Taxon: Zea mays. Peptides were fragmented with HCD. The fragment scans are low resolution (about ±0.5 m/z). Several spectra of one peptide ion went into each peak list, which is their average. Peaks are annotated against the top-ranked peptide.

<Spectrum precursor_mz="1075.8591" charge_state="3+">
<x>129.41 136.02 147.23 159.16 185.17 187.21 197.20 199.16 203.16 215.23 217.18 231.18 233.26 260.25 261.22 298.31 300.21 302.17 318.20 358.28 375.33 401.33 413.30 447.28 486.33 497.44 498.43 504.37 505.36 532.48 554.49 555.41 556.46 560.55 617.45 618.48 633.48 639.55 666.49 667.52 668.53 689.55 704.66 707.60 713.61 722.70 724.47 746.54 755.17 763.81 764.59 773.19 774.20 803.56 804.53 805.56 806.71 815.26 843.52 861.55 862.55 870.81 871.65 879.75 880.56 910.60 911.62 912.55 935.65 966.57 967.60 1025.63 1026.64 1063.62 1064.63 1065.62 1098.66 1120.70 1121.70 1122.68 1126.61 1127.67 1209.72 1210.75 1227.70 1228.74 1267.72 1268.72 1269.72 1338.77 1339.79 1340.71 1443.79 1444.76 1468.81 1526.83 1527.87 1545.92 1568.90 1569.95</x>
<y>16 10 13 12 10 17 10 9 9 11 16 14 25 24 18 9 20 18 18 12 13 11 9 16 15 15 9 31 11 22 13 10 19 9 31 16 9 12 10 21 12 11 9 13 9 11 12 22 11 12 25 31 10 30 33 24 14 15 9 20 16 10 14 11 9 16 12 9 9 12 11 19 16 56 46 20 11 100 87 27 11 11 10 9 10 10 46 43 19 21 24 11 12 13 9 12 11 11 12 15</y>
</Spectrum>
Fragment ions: 147.23 -> y1; 260.25 -> y2; 375.33 -> y3; 504.37 -> y4; 617.45 -> y5; 746.54 -> y6; 803.56 -> y7; 966.57 -> y8; 1063.62 -> y9; 532.48 -> y9^2; 1120.70 -> y10; 1267.72 -> y11; 1338.77 -> y12; 1568.90 -> y14; 497.44 -> b4; 554.49 -> b5; 667.52 -> b6; 724.47 -> b7; 910.60 -> b8; 1025.63 -> b9; 1126.61 -> b10; 1227.70 -> b11; 1443.79 -> b13; 722.70 -> b13^2; 773.19 -> b14^2; 358.28 -> y3-NH3; 486.33 -> y4-H2O; 1209.72 -> b11-H2O; 1526.83 -> b14-H2O; 935.65 -> b17-H2O^2; 233.26 -> a2; 1098.66 -> a10; 159.16 -> imm W; 505.36 -> y4 iso1; 618.48 -> y5 iso1; 668.53 -> b6 iso1; 1064.63 -> y9 iso1; 1121.70 -> y10 iso1; 1210.75 -> b11-H2O iso1; 1228.74 -> b11 iso1; 1268.72 -> y11 iso1; 1527.87 -> b14-H2O iso1
Ranked matches:
1. IFVHGLGWDTTTDTLTEAFGPYGEIEDLK 0.99
Calculated mass: 3224.5554 Da
Intensity explained: 54%
Cleavages seen: 23 of 28